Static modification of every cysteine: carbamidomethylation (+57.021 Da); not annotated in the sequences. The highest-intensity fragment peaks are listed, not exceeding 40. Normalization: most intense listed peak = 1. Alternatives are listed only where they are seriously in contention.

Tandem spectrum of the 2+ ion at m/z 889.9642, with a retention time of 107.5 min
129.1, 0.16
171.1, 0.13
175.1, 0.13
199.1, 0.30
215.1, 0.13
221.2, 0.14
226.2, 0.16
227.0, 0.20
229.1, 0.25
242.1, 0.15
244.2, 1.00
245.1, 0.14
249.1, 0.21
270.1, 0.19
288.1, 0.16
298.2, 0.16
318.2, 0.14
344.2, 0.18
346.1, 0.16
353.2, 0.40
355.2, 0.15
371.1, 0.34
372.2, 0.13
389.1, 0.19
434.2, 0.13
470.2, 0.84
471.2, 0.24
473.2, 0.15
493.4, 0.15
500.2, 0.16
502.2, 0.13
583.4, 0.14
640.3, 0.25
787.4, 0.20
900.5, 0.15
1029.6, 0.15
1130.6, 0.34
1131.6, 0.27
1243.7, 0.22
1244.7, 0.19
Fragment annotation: 244.2 y2 +PK | 470.2 y4 +PE | 583.4 y5 +L | 640.3 y6 +G | 787.4 y7 +F | 900.5 y8 +L | 1029.6 y9 +E | 1130.6 y10 +T | 1243.7 y11 +L | 288.1 b3 +ESA | 389.1 b4 +T | 129.1 y1-H2O | 226.2 y2-H2O | 227.0 y2-NH3 | 355.2 y3-H2O | 199.1 b2-H2O | 270.1 b3-H2O | 371.1 b4-H2O | 471.2 y4 isotope | 1131.6 y10 isotope | 1244.7 y11 isotope
Sequence: ESATFLTELFGLPEPK - 99%
PTMs: none
Elemental formula: C83H127N17O26
Theoretical neutral mass: 1777.9138 Da
Precursor error: +0.0 ppm
Share of listed intensity explained: 65%
From protein: Glyoxalase/bleomycin resistance protein/dioxygenase (MSMEG_4973, A0R236)
Residues: 17-32
Protein's organism: Mycolicibacterium smegmatis
Order not fixed by the main ion series: E1-A3, P13-E14, P15-K16

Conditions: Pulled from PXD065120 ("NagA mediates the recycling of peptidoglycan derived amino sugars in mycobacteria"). The material is from Mycolicibacterium smegmatis. Recorded for this sample: material: whole cells; medium: Middlebrook 7H9; time: mid-exponential phase (OD600 0.8); genotype: nagA deletion mutant. The digestion used trypsin. What were the spectra measured on? Orbitrap Fusion. The fragment scans are low resolution (about ±0.5 m/z).